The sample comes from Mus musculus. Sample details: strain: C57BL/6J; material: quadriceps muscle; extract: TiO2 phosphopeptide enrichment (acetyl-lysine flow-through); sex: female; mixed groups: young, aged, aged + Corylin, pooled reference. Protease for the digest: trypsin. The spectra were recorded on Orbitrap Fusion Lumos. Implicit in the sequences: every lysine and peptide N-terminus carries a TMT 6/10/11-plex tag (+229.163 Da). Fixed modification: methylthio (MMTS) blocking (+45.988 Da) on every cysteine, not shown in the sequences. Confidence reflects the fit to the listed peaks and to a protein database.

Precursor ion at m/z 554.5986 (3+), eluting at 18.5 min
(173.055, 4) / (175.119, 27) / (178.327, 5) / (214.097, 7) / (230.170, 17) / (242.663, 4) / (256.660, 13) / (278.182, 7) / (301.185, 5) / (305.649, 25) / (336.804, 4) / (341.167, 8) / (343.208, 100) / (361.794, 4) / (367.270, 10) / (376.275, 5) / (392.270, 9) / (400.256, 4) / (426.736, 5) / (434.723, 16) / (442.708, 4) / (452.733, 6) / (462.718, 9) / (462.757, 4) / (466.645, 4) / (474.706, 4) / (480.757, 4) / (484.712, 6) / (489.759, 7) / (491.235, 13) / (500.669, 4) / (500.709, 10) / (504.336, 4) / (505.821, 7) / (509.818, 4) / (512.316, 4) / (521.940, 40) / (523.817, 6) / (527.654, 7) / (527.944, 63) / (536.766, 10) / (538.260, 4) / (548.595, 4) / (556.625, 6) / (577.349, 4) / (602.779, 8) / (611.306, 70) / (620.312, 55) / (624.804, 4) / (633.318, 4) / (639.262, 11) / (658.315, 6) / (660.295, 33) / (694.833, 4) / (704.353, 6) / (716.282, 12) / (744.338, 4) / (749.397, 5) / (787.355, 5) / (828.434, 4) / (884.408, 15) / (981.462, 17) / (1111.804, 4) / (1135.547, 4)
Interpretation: S(ph)GRAPPEAEDPAR
Probability: 99%
Other candidates: none in contention
Explained intensity: 55%
Bond coverage: 10 of 12
Organism: Mus musculus
Labelled peaks: 175.12: y1, 230.17: whole tag, 256.66: b3-H3PO4++, 305.65: b3++, 341.17: b4++, 343.21: y3, 442.71: y8++, 491.24: y9++, 512.32: b3-H3PO4, 521.94: precursor-H3PO4+++, 538.26: b8++, 548.60: precursor-H2O+++, 602.78: b9++, 611.31: b10-H3PO4++, 624.80: y12-NH3++, 633.32: y12++, 639.26: internal PPEAED, 658.32: y6, 660.30: b10++, 744.34: b12++, 787.36: y7, 884.41: y8, 981.46: y9